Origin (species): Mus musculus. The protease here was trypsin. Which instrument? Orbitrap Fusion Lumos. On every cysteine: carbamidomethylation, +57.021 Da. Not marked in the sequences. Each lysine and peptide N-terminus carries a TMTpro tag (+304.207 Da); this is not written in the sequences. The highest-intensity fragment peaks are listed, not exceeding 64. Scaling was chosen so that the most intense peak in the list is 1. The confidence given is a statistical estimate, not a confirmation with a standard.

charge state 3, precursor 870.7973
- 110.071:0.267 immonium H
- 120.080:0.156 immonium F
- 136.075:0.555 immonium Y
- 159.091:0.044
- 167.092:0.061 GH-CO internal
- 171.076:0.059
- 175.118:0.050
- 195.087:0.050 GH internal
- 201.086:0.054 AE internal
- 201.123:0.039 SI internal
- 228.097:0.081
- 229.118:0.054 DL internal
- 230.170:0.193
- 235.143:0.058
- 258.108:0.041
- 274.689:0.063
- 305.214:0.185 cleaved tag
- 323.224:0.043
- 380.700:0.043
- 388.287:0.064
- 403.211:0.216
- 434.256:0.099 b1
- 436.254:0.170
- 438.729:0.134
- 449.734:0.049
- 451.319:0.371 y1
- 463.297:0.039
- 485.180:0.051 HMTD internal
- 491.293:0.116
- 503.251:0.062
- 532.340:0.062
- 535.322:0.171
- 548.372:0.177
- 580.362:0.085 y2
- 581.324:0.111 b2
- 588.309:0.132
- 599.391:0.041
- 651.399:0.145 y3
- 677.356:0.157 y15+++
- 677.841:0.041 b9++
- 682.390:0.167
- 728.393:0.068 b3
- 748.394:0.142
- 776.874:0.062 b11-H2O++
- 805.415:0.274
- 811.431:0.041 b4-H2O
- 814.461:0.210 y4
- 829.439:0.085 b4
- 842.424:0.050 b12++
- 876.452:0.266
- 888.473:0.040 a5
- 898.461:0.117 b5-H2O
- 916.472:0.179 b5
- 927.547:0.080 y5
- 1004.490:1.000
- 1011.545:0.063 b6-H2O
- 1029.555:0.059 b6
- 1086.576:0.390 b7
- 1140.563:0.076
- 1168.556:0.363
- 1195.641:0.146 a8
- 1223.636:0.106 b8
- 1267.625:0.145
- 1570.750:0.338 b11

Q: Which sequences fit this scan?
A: {"EFFTSIGHMTDLIYAEK": "near certain"}